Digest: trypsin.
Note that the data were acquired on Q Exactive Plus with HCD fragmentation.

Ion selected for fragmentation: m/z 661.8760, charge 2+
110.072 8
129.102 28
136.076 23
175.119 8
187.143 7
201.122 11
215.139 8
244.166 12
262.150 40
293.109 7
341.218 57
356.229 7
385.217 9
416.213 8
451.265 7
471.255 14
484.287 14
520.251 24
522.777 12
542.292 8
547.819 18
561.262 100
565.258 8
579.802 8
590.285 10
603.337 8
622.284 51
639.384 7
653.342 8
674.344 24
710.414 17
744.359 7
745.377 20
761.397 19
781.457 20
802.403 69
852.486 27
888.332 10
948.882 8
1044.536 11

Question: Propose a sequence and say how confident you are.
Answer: VEK(+114.04)AAAAVQPPK
Match confidence: firm
Lower-ranked matches: none found

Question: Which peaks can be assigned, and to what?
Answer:
mz,ion
129.102,y_1-H2O
201.122,a_2
244.166,y_2
341.218,y_3
385.217,int. K(+114.04)AA
451.265,y_4-H2O
471.255,b_3
542.292,b_4
547.819,y_10++
603.337,y_11-H2O++
639.384,y_6
710.414,y_7
781.457,y_8
852.486,y_9

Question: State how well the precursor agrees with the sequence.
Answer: The calculated value is m/z 661.8750, and the resulting error is +1.5 ppm.